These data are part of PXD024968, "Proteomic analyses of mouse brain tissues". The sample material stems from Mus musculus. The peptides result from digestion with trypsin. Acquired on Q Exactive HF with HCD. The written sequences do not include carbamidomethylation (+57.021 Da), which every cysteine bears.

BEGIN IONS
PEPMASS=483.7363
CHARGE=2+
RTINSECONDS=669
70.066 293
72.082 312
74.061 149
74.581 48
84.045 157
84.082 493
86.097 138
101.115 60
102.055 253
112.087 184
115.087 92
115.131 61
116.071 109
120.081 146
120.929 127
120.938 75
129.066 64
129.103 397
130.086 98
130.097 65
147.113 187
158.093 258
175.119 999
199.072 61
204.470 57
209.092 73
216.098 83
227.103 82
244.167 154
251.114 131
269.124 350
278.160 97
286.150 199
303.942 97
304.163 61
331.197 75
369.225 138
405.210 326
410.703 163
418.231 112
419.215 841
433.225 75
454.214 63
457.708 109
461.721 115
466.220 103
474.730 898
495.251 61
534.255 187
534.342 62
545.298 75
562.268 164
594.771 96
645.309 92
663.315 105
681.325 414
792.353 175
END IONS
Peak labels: 175.119 y1+, 474.730 prec-H2O++, 419.215 y6++, 681.325 y5+, 269.124 b2-NH3+, 405.210 y3+, 158.093 y1-NH3+, 102.055 a1+, 286.150 b2+, 534.255 y4+, 112.087 immonium R-NH3, 792.353 b6+, 562.268 b4+, 410.703 y6-NH3++, 84.045 immonium E-H2O, 74.061 immonium T, 120.081 immonium F, 663.315 b5+, 645.309 b5-H2O+, 433.225 b3+, 304.163 y2+
Possible peptides:
  ERFETER 0.99
Mods: none
Formula: C40H63N13O15
Calculated mass: 965.4567 Da
Intensity explained: 58%
Backbone bonds with an ion: 6 of 6
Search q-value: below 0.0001
Neutral mass: 965.458 Da
Residues whose order the peaks leave open: none